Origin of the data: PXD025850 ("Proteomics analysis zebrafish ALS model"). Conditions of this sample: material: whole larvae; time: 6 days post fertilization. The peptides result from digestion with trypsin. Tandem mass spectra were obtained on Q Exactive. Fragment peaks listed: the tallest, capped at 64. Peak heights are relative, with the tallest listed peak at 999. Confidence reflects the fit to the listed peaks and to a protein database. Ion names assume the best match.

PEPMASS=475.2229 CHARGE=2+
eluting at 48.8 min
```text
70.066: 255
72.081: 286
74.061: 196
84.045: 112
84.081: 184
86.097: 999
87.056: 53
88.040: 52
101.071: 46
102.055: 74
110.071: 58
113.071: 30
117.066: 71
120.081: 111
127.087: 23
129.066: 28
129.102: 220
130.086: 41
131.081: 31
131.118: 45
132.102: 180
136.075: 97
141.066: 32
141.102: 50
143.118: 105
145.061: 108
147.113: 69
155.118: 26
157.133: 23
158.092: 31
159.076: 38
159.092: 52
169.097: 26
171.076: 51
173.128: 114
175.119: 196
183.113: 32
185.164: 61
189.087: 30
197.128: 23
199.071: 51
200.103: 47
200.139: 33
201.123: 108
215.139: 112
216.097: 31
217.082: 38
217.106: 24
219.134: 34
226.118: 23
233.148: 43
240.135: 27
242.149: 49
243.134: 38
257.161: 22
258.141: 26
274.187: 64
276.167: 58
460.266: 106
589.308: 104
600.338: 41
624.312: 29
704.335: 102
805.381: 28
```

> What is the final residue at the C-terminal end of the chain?
Residue: arginine (R).

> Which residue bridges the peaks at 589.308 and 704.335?
They sit 115.027 apart, and that matches aspartate (D) (residue mass 115.027).

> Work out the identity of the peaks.
175.12  y1
274.19  y2
460.27  y3
589.31  y4
704.34  y5
805.38  y6
145.06  b2
158.09  y1-NH3
257.16  y2-NH3
117.07  a2
72.08  imm V
74.06  imm T
84.05  imm E-H2O
88.04  imm D
102.06  imm E
159.09  imm W

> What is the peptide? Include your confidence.
1) SGTDEWVR (confidence 99%)

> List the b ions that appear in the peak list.
b2.

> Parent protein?
Titin isoform X1 (ttn.2, A0AC58GHF7), residues 12663 to 12670.

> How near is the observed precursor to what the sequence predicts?
The deviation from the calculated m/z of 475.2223 is +1.2 ppm.

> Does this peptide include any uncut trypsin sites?
Missed sites: 0.